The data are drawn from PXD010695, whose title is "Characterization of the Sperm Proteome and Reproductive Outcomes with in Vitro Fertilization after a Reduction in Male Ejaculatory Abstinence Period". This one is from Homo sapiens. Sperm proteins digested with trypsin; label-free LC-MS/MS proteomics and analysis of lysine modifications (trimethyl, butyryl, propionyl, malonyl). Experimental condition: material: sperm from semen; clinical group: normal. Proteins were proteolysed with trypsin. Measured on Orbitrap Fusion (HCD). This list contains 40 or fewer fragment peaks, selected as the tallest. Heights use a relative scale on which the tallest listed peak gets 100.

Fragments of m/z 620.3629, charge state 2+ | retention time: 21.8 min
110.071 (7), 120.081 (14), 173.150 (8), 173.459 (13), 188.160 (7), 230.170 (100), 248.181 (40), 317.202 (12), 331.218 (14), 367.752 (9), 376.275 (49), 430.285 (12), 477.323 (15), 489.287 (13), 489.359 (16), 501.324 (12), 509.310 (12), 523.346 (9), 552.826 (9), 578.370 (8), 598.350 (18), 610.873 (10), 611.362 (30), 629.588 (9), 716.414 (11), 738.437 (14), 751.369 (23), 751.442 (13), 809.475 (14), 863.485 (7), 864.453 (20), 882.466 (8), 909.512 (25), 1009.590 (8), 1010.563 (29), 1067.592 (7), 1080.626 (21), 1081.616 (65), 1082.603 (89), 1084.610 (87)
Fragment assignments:
230.170  intact tag
331.218  b1
376.275  y1
489.287  b3
489.359  y2
611.362  parent-18^2+
751.369  b5
751.442  y4
864.453  b6
909.512  y6
Sequence: (tmt)-TGTMMLK(tmt)
ID confidence: 98%
Modifications: a TMT 6/10/11-plex tag on the N-terminus and a TMT 6/10/11-plex tag on K7
Elemental formula: C48[13C]8H100N10[15N]2O14S2
Explained intensity: 34%
Cleavages seen: 4 of 6
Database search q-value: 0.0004
Species: Homo sapiens
Measured neutral mass: 1238.711 Da